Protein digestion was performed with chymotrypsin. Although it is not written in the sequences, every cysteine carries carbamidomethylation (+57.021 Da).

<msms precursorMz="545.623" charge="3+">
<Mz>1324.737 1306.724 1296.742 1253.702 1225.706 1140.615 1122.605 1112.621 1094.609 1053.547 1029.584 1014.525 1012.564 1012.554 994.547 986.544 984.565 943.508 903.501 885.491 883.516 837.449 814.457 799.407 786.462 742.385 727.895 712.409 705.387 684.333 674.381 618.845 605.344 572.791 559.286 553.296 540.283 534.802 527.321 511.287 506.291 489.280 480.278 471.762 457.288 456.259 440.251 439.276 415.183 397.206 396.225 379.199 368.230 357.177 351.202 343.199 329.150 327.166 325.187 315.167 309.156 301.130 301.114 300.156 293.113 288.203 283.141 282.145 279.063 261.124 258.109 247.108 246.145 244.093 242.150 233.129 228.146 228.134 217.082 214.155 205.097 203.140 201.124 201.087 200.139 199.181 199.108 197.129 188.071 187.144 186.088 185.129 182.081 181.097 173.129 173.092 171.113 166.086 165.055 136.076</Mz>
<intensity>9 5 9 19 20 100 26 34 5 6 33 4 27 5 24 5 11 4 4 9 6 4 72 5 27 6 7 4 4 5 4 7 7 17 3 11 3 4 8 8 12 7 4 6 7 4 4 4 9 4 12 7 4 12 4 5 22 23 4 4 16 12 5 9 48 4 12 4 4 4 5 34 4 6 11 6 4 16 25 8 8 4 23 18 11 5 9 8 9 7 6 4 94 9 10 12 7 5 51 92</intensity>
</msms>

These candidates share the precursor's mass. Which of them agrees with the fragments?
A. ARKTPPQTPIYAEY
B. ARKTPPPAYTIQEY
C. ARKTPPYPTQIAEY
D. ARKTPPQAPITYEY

Option C. b and y ions matched in the spectrum: 6 for A, 4 for B, 9 for C and 4 for D.

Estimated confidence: 99%
Ion assignments:
136.076	Imm-Y
182.081	y1
228.146	b2
293.113	y2-H2O
309.156	int PTQ-H2O
325.187	int TQI-H2O
327.166	int PTQ
343.199	int TQI
439.276	b4-H2O
440.251	int PTQI
456.259	b8²⁺
457.288	b4
511.287	int PTQIA
618.845	b11-NH3²⁺
684.333	int PPYPTQ
786.462	a7
814.457	b7
984.565	a9
994.547	b9-H2O
1012.554	b9
1112.621	a10
1122.605	b10-H2O
1140.615	b10
1225.706	a11
1253.702	b11
1296.742	a12
1306.724	b12-H2O
1324.737	b12